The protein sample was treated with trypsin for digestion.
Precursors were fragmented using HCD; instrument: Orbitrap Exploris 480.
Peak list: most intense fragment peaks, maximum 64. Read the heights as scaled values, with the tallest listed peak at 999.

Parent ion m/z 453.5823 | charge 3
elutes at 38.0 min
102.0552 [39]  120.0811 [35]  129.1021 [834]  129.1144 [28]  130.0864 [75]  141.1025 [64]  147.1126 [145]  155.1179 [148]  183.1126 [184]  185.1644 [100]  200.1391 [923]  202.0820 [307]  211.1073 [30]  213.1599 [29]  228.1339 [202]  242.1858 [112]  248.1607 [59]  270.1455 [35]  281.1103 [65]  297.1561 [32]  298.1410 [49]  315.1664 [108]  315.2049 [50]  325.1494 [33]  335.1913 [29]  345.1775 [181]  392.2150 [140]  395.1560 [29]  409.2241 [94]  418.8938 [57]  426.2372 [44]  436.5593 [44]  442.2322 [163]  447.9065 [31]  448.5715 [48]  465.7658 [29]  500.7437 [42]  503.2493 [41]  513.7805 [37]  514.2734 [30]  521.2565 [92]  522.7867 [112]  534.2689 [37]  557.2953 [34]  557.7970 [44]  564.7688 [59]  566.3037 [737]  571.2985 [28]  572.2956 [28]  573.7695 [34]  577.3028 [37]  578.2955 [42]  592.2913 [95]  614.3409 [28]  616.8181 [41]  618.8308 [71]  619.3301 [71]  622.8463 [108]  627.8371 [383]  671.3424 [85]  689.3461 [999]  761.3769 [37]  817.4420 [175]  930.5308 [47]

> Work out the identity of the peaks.
immonium E 102.0552
y1-H2O 129.1021
y1-NH3 130.0864
y1 147.1126
a2 200.1391
internal SN 202.0820
b2-NH3 211.1073
b2 228.1339
internal LK 242.1858
y2 248.1607
b3-H2O 297.1561
b3-NH3 298.1410
b3 315.1664
y3 335.1913
y7²⁺ 345.1775
y4 392.2150
y8²⁺ 409.2241
internal KPAE 426.2372
prec-NH3³⁺ 447.9065
y9²⁺ 465.7658
y5-H2O 503.2493
y10-H2O²⁺ 513.7805
y10-NH3²⁺ 514.2734
y5 521.2565
y10²⁺ 522.7867
y11-H2O²⁺ 557.2953
y11-H2O²⁺ isotope 557.7970
y11²⁺ 566.3037
y6 592.2913
y12²⁺ 622.8463
y7-H2O 671.3424
y7 689.3461
y8 817.4420
y9 930.5308

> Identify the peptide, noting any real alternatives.
NLSNLKPAEGSTK
Estimated confidence: confident, 99%
Next best: none close

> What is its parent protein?
Large ribosomal subunit protein uL15 (rplO, Q8A495, Bacteroides thetaiotaomicron), residues 2 to 14 (not unique: other genes encoding it, 3).

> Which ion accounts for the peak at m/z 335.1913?
m/z 335.1913 = y3; the last 3 residues (STK), charge 1+.

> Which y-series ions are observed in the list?
y1, y2, y3, y4, y5, y6, y7, y8, y9, y10, y11 and y12.

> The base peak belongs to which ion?
For m/z 689.3461, the assignment is y7: the last 7 residues (PAEGSTK), charge 1+.